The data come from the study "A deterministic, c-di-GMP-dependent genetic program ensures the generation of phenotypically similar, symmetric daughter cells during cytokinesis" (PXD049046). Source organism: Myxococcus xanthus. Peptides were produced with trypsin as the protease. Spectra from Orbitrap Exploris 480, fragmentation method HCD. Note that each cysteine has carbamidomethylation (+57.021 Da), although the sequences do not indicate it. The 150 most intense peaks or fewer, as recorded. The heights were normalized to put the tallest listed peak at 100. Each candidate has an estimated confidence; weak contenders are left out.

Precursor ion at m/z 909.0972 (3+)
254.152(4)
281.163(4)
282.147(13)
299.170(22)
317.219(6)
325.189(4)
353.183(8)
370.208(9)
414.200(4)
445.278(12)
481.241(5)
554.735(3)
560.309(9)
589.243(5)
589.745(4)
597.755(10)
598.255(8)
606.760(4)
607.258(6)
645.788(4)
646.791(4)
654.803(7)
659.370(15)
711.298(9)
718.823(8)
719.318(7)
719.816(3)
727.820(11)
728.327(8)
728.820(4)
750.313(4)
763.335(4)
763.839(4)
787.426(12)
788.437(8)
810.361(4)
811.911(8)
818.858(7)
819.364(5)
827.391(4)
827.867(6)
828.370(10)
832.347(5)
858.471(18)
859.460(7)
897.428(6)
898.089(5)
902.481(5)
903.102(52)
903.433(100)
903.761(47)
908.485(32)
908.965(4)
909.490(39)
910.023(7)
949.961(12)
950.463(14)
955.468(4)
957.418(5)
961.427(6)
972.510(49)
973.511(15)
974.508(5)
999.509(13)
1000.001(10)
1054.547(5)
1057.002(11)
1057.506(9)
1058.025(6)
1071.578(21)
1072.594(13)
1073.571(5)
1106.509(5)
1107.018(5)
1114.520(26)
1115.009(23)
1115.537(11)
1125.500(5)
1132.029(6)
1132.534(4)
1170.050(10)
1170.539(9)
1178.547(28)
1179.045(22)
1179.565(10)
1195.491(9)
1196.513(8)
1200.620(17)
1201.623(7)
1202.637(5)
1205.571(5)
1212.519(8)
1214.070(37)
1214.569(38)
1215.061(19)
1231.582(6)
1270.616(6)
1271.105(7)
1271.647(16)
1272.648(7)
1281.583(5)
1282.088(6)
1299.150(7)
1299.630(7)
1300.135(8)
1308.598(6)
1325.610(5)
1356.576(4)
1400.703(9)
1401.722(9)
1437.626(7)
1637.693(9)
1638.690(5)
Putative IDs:
- QGLAQDDVFESIEAEVNAQVDQAVK and a sodium ion in place of a proton (+21.982 Da), position not fixed by the fragments: 90%
Organism: Myxococcus xanthus
Matched peaks:
281.163 b3-H2O
282.147 b3-NH3
299.170 b3
317.219 y3
353.183 b4-NH3
370.208 b4
414.200 int(AEVN)
445.278 y4
481.241 b5-NH3
560.309 y5
659.370 y6
711.298 b7-NH3
787.426 y7
810.361 b8-NH3
827.391 b8
858.471 y8
903.102 precursor-H2O(3+)
903.433 precursor-NH3(3+)
903.761 precursor-NH3(3+) iso1
949.961 y17(2+)
950.463 y17(2+) iso1
957.418 b9-NH3
972.510 y9
973.511 y9 iso1
974.508 y9 iso2
999.509 y18(2+)
1054.547 y10-NH3
1057.002 y19(2+)
1057.506 y19(2+) iso1
1071.578 y10
1114.520 y20(2+)
1125.500 b10
1170.050 y21-NH3(2+)
1178.547 y21(2+)
1179.045 y21(2+) iso1
1195.491 b11-NH3
1200.620 y11
1201.623 y11 iso1
1205.571 y22-NH3(2+)
1212.519 b11
1214.070 y22(2+)
1214.569 y22(2+) iso1
1215.061 y22(2+) iso2
1270.616 y23(2+)
1271.647 y12
1272.648 y12 iso1
1325.610 b12
1400.703 y13
1437.626 b13-NH3
1637.693 b15-NH3
1638.690 b15-NH3 iso1